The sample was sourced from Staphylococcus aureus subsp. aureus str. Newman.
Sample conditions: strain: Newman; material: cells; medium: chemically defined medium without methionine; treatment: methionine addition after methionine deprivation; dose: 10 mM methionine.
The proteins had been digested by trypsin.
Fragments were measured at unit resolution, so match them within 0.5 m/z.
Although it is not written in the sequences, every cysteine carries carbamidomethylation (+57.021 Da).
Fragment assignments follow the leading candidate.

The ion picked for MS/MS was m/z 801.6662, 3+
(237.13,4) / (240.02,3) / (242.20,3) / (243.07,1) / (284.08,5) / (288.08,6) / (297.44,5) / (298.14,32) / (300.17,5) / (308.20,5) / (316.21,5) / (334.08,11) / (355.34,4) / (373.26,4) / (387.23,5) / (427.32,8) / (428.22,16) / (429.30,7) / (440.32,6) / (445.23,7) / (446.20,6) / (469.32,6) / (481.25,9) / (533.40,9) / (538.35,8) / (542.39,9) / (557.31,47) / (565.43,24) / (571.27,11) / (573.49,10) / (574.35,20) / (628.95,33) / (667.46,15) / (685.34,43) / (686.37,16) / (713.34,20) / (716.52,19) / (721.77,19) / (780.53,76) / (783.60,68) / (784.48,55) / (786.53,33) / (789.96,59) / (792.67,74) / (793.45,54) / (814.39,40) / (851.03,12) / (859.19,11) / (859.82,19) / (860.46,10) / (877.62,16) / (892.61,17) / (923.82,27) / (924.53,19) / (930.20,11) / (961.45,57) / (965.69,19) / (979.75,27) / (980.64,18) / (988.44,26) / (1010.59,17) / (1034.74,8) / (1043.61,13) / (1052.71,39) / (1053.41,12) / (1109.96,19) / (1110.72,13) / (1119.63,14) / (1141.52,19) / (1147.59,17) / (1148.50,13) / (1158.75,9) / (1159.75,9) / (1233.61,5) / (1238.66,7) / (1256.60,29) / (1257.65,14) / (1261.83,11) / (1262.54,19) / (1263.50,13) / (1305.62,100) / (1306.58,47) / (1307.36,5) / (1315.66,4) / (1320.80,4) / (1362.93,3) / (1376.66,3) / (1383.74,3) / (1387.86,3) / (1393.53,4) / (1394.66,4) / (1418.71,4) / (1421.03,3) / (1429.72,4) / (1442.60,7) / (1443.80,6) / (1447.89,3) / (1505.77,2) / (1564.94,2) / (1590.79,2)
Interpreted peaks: 373.26 a_4 | 428.22 y_3 | 481.25 y_7²⁺ | 538.35 b_5 | 557.31 y_4 | 571.27 b_11²⁺ | 574.35 y_8²⁺ | 628.95 b_12²⁺ | 685.34 y_5 | 686.37 y_5+i | 721.77 b_13²⁺ | 786.53 b_14-H2O²⁺ | 814.39 y_6 | 851.03 b_15-H2O²⁺ | 859.82 b_15²⁺ or y_14-H2O²⁺ | 923.82 b_16²⁺ | 961.45 y_7 | 988.44 b_17²⁺ | 1010.59 b_10 | 1043.61 b_18-H2O²⁺ or y_17-H2O²⁺ | 1052.71 y_17²⁺ or b_18²⁺ | 1109.96 b_19²⁺ | 1141.52 b_11 | 1147.59 y_8 | 1148.50 y_8+i | 1256.60 b_12 | 1257.65 b_12+i | 1262.54 y_9 | 1263.50 y_9+i | 1393.53 y_10 | 1394.66 y_10+i | 1442.60 b_13 | 1443.80 b_13+i
Peptide: IGETHEGASQMDWM(+15.99)EQEQDR(+10.01)
ID confidence: near certain, 99%
Elemental formula: C90[13C]6H145N25[15N]4O39S2 | Calculated mass: 2401.9779 Da | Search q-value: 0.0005 | Protein: Elongation factor G (fusA, A6QEJ9) | Residues: 40-59 | Observed mass: 2401.977 Da | Order taken from the database: I1-H5, E6-Q10, Q18-D19